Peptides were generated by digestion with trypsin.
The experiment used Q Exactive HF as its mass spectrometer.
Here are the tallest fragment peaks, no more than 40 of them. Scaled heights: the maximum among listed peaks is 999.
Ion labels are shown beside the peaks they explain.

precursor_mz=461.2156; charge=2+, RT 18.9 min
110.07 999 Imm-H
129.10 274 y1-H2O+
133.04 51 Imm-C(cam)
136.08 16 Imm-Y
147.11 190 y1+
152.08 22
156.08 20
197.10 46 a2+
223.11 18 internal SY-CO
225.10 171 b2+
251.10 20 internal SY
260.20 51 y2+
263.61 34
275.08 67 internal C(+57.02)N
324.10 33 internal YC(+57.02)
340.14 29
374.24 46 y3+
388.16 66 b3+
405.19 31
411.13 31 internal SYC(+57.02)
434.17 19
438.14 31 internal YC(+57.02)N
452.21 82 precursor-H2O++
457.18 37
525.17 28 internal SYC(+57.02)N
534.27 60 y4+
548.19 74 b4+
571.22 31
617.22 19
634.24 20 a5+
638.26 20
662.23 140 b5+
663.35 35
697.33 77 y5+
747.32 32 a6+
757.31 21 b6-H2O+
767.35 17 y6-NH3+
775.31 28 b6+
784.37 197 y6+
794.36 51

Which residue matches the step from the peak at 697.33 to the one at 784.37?
Subtraction gives 87.04, which matches the residue mass of serine (S) (87.03).

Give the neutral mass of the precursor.
The expression (m/z − 1.00728) × 2 evaluates to 920.417 Da.

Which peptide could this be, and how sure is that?
HSYC(+57.02)NLK
Certainty: 99%

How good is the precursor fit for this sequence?
The m/z calculates to 461.2160, so the error is -0.9 ppm.

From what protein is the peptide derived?
MARVEL domain-containing protein 1 (MARVELD1, Q9BSK0), residues 123 to 129.

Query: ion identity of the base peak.
The peak at m/z 110.07 is Imm-H: the immonium ion of histidine.

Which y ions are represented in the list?
y1, y2, y3, y4, y5 and y6.